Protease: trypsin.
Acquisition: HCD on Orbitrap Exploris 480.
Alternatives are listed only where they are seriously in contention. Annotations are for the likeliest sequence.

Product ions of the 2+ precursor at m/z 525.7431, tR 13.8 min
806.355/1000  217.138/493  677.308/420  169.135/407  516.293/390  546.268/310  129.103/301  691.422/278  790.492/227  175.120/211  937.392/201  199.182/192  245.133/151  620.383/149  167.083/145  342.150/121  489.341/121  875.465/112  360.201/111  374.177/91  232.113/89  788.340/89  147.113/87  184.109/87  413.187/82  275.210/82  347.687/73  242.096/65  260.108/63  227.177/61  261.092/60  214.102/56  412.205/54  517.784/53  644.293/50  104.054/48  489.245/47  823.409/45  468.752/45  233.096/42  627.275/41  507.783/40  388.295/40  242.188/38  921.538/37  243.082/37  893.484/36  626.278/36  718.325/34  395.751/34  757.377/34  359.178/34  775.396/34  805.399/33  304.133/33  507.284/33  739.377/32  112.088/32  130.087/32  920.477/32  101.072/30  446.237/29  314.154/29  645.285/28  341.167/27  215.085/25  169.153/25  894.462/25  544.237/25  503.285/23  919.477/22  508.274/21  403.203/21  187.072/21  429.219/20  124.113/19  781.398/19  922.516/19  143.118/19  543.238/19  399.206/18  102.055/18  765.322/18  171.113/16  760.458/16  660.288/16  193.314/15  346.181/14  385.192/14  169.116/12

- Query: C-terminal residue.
  Arginine (R)

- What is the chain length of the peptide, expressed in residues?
  The peptide has 9 residues.

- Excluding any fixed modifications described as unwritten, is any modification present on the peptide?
  Nope.

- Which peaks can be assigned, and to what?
  y1 +R: 175.120
y3 +GQ: 360.201
y4 +E: 489.245
y5 +G: 546.268
y6 +M: 677.308
y7 +E: 806.355
y8 +M: 937.392
b2 +LM: 245.133
b3 +E: 374.177
y6-NH3: 660.288
y7-H2O: 788.340
a2: 217.138
a3: 346.181
imm Q: 101.072
imm E: 102.055
imm M: 104.054
imm R-NH3: 112.088

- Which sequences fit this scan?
  1. LMEMGEGQR, 99%
Likely co-fragmented peptide: QMVAMTLKK/2 at m/z 525.30, with y1 147.113, b2 260.108, y2 275.210, b3 359.178, y3 388.295, y4 489.341, y5 620.383, y6 691.422, y7 790.492, y8 921.538